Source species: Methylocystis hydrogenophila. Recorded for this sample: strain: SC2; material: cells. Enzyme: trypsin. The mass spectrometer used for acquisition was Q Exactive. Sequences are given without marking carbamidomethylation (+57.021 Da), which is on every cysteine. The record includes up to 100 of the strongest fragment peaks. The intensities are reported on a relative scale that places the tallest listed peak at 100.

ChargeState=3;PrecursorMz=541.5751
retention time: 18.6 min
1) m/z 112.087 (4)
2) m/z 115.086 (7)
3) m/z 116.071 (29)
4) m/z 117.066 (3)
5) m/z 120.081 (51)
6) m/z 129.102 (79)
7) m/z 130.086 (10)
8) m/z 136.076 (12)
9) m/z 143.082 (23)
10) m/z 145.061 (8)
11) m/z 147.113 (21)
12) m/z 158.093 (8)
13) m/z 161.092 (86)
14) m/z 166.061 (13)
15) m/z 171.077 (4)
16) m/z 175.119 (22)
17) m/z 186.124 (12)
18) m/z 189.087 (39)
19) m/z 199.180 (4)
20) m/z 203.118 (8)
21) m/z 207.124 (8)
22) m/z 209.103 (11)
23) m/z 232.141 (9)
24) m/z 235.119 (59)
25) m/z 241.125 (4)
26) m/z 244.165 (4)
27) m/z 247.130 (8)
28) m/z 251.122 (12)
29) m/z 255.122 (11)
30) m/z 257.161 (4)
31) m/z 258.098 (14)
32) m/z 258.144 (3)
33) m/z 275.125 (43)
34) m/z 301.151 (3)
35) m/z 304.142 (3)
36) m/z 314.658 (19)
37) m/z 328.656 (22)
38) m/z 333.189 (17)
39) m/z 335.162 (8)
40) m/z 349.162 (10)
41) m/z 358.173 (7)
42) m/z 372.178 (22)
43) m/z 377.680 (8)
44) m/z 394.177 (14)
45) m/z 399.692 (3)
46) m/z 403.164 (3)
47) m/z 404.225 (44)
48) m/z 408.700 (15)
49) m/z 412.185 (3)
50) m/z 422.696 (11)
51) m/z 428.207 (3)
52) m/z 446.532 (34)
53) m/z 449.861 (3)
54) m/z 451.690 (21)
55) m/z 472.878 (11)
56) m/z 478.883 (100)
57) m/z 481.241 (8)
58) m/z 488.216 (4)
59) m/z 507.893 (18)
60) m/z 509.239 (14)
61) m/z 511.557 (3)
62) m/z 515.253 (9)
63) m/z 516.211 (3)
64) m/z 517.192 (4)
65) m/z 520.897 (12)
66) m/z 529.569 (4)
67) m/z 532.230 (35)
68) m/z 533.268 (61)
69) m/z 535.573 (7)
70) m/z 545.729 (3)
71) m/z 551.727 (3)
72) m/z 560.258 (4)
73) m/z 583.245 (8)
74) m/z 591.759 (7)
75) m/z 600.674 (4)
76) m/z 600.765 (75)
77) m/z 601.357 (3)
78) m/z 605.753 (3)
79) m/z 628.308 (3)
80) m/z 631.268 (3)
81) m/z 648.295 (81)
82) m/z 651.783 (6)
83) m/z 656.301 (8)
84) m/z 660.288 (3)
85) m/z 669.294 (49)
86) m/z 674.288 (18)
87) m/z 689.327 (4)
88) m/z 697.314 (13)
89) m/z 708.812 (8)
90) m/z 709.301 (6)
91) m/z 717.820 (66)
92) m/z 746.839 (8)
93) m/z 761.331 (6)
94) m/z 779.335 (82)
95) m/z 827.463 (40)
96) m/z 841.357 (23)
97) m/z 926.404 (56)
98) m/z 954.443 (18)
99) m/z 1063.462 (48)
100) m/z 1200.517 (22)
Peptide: TSPHHHFMDEATGR - 99%
Monoisotopic mass: 1621.7056 Da
Precursor error: -1.3 ppm
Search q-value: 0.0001
Protein match: Ferric uptake regulation protein (fur, A0A3G8M5U0)
Neutral mass: 1621.703 Da
Residues the ladder does not order: none
Fragment matches: 478.88: y12 3+, 161.09: a2, 779.34: y7, 648.30: y6, 600.77: y10 2+, 717.82: y12 2+, 533.27: y5, 235.12: internal PH, 926.40: y8, 120.08: Imm-F, 669.29: y11 2+, 1063.46: y9, 404.23: y4, 275.13: internal HH, 189.09: b2, 532.23: y9 2+, 446.53: y11 3+, 175.12: y1, 372.18: internal PHH, 1200.52: y10, 507.89: y13 3+, 333.19: y3, 509.24: internal PHHH, 697.31: b6, 422.70: b7 2+, 349.16: b6 2+, 232.14: y2, 515.25: y5-H2O, 708.81: y12-H2O 2+, 207.12: internal PH-CO, 158.09: y1-NH3, 247.13: internal HH-CO, 656.30: internal PHHHF, 591.76: y10-H2O 2+, 535.57: prec-H2O 3+, 709.30: y12-NH3 2+, 761.33: y13 2+, 112.09: Imm-R-NH3, 560.26: b5, 488.22: b8 2+, 171.08: b2-H2O, 412.19: internal HHH, 545.73: b9 2+, 631.27: y6-NH3, 660.29: y11-H2O 2+, 258.14: a3